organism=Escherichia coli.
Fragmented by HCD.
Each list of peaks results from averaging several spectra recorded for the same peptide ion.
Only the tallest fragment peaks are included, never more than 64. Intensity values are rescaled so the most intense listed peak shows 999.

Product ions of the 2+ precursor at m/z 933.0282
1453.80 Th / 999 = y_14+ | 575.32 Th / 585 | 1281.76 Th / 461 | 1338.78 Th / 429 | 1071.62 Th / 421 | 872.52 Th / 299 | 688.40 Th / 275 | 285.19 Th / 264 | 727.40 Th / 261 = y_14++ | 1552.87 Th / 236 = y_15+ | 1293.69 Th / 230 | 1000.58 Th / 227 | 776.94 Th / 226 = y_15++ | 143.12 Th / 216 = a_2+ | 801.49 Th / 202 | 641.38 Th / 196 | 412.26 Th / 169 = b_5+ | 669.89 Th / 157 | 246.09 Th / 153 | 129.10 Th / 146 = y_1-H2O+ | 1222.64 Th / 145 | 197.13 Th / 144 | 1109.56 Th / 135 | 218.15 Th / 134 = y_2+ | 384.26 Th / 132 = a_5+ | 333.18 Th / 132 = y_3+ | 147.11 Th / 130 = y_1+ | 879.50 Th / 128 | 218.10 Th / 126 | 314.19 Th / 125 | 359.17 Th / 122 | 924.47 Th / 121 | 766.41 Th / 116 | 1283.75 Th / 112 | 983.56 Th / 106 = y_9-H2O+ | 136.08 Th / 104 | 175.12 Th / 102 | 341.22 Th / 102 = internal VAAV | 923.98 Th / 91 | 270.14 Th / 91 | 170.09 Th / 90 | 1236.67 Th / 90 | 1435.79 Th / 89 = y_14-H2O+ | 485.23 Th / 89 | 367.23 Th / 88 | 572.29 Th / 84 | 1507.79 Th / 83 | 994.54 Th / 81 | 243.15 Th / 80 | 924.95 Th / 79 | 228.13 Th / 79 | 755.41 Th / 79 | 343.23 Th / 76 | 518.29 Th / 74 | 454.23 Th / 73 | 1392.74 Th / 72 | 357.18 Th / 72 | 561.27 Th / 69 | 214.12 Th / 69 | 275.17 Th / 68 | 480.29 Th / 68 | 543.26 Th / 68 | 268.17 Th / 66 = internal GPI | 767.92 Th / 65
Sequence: AVAAVNGPIAQALIGK(+58.01)DAK (0.90)
Mods: carboxymethylation on K16; Theoretical neutral mass: 1864.0418 Da; Explained intensity: 30%; Protein match: Enolase (eno, P0A6P9); Residues whose order the peaks leave open: A1-A4, N6-K16